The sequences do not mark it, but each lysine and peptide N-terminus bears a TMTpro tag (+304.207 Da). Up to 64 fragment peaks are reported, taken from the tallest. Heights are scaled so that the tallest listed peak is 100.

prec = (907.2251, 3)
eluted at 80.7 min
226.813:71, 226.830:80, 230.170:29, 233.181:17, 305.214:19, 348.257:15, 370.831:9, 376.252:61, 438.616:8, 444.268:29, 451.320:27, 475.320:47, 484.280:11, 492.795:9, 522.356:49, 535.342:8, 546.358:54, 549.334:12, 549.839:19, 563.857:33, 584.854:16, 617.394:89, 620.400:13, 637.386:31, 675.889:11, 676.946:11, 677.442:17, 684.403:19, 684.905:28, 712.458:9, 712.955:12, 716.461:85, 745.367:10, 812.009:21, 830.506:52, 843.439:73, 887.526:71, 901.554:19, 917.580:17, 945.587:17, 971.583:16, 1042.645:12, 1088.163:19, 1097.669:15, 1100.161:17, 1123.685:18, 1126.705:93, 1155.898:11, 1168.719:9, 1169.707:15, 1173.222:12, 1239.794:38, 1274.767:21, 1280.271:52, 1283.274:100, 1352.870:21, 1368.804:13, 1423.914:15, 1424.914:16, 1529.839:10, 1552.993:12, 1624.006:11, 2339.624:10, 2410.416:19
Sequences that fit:
- AVAAVNGPIAQALIGKDAK | 0.50
- AVAAVNGPIAQAILGKDAK | 0.50
These differ only by I and L, which have the same mass.
Precursor neutral mass: 2718.653 Da
Fragment annotation, assuming the first: 305.214 -> intact tag, 348.257 -> a1, 376.252 -> b1, 451.320 -> y1, 475.320 -> b2, 522.356 -> y2, 535.342 -> y4^2+, 546.358 -> b3, 563.857 -> y5^2+, 617.394 -> b4, 620.400 -> y6^2+, 637.386 -> y3, 676.946 -> y7^2+, 677.442 -> y7^2+ iso1, 712.458 -> y8^2+, 712.955 -> y8^2+ iso1, 716.461 -> b5, 812.009 -> y10^2+, 830.506 -> b6, 887.526 -> b7, 901.554 -> parent-17^3+, 945.587 -> y13^2+, 1097.669 -> b9, 1126.705 -> y5, 1239.794 -> y6, 1352.870 -> y7, 1423.914 -> y8, 1424.914 -> y8 iso1

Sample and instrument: Protein cleavage by trypsin. Measured on Orbitrap Fusion Lumos.